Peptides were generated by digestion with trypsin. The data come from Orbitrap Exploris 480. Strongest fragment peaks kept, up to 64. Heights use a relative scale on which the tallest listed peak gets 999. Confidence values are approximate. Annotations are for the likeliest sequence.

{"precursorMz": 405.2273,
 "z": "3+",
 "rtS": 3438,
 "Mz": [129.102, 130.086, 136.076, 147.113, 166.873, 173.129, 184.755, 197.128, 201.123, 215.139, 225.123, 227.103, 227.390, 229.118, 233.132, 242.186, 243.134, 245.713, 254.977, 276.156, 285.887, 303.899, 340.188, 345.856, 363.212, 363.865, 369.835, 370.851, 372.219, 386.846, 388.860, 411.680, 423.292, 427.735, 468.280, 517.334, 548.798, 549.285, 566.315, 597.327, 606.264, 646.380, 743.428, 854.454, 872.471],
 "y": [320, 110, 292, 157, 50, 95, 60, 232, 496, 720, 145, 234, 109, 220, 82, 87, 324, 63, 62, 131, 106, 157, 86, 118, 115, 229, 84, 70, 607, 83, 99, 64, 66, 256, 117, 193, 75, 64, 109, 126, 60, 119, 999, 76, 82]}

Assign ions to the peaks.
147.113	y1
276.156	y2
517.334	y4
646.380	y5
743.428	y6
372.219	y6²⁺
872.471	y7
229.118	b2
129.102	y1-H2O
130.086	y1-NH3
363.212	y6-H2O²⁺
854.454	y7-H2O
427.735	y7-H2O²⁺
548.798	y9-H2O²⁺
549.285	y9-NH3²⁺
201.123	a2
215.139	int(EL-CO)
225.123	int(EL-H2O)
227.103	int(EP)
242.186	int(IK)
243.134	int(EL)
340.188	int(LEP)
468.280	int(PEIK)
597.327	int(PEIKE)

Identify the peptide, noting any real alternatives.
VELEPEIKEK, 99%

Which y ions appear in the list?
y1, y2, y4, y5, y6 and y7.